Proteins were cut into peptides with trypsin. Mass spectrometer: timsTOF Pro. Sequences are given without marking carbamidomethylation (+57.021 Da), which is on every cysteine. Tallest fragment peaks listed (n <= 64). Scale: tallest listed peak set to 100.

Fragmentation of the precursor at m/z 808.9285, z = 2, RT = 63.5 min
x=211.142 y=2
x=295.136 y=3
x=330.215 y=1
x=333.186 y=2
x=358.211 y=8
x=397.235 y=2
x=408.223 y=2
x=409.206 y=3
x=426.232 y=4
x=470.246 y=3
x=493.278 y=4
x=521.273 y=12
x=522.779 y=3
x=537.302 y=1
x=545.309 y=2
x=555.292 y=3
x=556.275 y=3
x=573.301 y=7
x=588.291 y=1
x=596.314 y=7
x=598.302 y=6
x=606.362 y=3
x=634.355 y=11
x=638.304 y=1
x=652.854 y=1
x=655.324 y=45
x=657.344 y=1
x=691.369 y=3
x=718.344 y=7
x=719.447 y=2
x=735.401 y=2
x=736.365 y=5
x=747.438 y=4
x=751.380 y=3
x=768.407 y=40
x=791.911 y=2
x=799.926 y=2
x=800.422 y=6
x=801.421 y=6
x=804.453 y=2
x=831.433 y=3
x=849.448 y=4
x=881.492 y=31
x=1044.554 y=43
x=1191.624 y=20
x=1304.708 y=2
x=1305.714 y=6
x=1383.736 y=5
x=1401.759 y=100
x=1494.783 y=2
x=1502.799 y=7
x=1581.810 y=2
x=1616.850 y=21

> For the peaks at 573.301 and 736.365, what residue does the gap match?
With a residue mass of 163.063, tyrosine (Y) matches the gap of 163.064.

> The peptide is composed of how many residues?
Number of residues: 14.

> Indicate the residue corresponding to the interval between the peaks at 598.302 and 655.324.
Observed difference: 57.022. Matching residue: glycine (G). Residue mass: 57.021.

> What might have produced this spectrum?
NTPLFYIIGQHSAR
Confidence: 99%

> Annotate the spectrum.
int PL 211.142, b3-H2O+ 295.136, y3+ 333.186, int PLF 358.211, b4-H2O+ 408.223, b4-NH3+ 409.206, b4+ 426.232, y4+ 470.246, int PLFY 521.273, y9++ 522.779, int LFYI 537.302, a5+ 545.309, b5-H2O+ 555.292, b5-NH3+ 556.275, b5+ 573.301, y10++ 596.314, y5+ 598.302, int PLFYI 634.355, y6-NH3+ 638.304, y11++ 652.854, y6+ 655.324, b6-H2O+ 718.344, b6+ 736.365, int PLFYII 747.438, y7-NH3+ 751.380, y7+ 768.407, precursor-H2O++ 799.926, precursor-NH3++ 800.422, b7-H2O+ 831.433, b7+ 849.448, y8+ 881.492, y9+ 1044.554, y10+ 1191.624, y11+ 1304.708, y12-H2O+ 1383.736, y12+ 1401.759, y13+ 1502.799, precursor+ 1616.850

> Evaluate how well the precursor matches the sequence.
By calculation the m/z is 808.9308, which means an error of -2.9 ppm.

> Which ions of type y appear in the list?
y3, y4, y5, y6, y7, y8, y9, y10, y11, y12 and y13.

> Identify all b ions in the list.
b4, b5, b6 and b7.

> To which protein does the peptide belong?
Vitellogenin-like (LOC113039918, A0A6P6J2V1, Carassius auratus), residues 994 to 1007; the same sequence is also encoded elsewhere (other genes: 2).